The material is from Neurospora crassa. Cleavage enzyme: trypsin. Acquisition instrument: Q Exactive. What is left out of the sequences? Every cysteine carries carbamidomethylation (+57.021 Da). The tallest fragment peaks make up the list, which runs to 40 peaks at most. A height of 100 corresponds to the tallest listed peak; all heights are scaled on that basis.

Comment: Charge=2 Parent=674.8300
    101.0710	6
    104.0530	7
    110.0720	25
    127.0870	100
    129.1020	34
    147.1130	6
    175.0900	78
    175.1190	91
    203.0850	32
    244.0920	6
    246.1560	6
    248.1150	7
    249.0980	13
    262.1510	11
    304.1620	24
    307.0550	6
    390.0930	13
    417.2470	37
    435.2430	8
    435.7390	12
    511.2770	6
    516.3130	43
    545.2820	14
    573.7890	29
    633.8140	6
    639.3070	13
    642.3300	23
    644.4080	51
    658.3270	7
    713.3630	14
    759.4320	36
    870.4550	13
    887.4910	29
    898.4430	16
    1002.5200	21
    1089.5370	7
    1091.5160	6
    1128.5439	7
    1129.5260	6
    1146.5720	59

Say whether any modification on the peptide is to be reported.
None to report.

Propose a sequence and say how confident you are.
AMGSDQDKVIER
Probability correct: 99%
Other candidates: n/a

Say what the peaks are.
y1: 175.1190
a2: 175.0900
y10: 1146.5720
y5: 644.4080
y4: 516.3130
y3: 417.2470
y6: 759.4320
b2: 203.0850
y7: 887.4910
y10++: 573.7890
y2: 304.1620
y8: 1002.5200
y9++: 545.2820
y11++: 639.3070
y7-NH3: 870.4550
y7-NH3++: 435.7390
y7-H2O++: 435.2430
y9: 1089.5370
immonium M: 104.0530
internal DQ: 244.0920
immonium Q: 101.0710

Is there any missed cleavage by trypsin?
The missed-cleavage count is 1, with no cut after K8.

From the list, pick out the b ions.
b2.

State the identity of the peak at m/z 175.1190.
The m/z 175.1190 peak is y1, meaning the last residue (R), charge 1+.